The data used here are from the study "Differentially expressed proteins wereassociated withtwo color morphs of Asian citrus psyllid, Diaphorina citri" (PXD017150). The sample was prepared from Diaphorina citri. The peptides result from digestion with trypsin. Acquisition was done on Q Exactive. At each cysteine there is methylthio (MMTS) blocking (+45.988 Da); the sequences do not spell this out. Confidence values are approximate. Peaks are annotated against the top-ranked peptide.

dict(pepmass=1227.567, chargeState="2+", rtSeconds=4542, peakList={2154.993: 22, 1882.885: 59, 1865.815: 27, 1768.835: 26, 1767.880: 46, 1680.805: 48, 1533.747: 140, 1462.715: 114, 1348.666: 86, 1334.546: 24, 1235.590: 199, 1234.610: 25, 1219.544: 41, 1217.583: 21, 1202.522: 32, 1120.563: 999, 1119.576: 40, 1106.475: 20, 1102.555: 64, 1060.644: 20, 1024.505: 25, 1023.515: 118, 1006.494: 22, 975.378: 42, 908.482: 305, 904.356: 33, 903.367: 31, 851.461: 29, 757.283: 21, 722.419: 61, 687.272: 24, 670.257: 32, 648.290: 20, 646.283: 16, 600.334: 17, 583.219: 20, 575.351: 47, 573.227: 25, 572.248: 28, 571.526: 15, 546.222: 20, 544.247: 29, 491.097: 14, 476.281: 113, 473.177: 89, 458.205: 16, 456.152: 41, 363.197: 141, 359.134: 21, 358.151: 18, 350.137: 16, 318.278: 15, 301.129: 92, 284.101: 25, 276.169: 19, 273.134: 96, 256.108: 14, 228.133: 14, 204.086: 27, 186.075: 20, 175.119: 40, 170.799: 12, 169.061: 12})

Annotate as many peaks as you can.
175.119 y1 | 276.169 y2 | 363.197 y3 | 476.281 y4 | 575.351 y5 | 722.419 y6 | 851.461 y7 | 908.482 y8 | 1023.515 y9 | 1120.563 y10 | 1235.590 y11 | 1348.666 y12 | 1462.715 y13 | 1533.747 y14 | 1680.805 y15 | 1882.885 y17 | 301.129 b2 | 358.151 b3 | 473.177 b4 | 572.248 b5 | 687.272 b6 | 1219.544 b11 | 1334.546 b12 | 1006.494 y9-NH3 | 1102.555 y10-H2O | 1217.583 y11-H2O | 284.101 b2-NH3 | 456.152 b4-NH3 | 757.283 b7-NH3 | 903.367 b8-H2O | 904.356 b8-NH3 | 975.378 b9-NH3 | 1202.522 b11-NH3 | 273.134 a2 | 544.247 a5 | 228.133 int NL | 350.137 int DSF | 359.134 int WGD | 458.205 int WGDV | 546.222 int PN[Deamidated]GEF

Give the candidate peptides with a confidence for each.
NWGDVDSFANLDPN[Deamidated]GEFVISTR
Est. probability: 0.99
Close rivals: none found

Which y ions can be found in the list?
y1, y2, y3, y4, y5, y6, y7, y8, y9, y10, y11, y12, y13, y14, y15 and y17.

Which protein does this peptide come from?
arginine kinase (LOC103508767, A0A3Q0J1H2), residues 133 to 154 (shared; other genes: 1).

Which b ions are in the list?
b2, b3, b4, b5, b6, b11 and b12.

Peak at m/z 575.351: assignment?
m/z 575.351 is due to y5, that is, the last 5 residues (VISTR), charge 1+.